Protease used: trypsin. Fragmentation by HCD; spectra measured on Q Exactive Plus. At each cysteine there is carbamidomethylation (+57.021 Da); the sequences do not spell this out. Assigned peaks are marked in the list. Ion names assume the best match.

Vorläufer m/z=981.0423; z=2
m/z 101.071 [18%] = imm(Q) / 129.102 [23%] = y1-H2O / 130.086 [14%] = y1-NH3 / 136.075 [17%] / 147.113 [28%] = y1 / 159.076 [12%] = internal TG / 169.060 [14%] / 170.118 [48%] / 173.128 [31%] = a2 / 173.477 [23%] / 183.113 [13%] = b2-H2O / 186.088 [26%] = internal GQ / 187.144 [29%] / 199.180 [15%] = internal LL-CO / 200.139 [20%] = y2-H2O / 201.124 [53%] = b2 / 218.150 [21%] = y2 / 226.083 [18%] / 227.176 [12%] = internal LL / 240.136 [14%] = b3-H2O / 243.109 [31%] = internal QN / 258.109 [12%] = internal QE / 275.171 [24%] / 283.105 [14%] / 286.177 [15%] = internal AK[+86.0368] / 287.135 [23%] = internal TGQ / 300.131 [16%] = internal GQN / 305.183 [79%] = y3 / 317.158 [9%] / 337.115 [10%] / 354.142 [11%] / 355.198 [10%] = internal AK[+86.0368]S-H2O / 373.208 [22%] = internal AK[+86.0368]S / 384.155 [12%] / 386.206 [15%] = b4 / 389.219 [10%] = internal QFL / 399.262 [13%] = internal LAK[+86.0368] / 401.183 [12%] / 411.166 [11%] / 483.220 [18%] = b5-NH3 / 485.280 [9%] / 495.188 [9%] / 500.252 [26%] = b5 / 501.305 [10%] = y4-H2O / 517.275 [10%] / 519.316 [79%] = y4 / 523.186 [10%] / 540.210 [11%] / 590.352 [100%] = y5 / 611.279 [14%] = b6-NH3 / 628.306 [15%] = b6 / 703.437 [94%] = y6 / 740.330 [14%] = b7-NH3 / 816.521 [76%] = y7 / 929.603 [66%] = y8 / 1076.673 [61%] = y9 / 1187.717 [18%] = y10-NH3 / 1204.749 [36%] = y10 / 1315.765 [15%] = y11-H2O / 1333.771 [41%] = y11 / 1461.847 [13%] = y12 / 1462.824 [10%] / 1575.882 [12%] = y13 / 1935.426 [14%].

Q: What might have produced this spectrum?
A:
1. VTGQNQEQFLLLAK[+86.0368]SAK (90%)

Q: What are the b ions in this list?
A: b2, b4, b5 and b6.

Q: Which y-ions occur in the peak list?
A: y1, y2, y3, y4, y5, y6, y7, y8, y9, y10, y11, y12 and y13.

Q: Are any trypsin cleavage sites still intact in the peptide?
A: Missed sites: 0.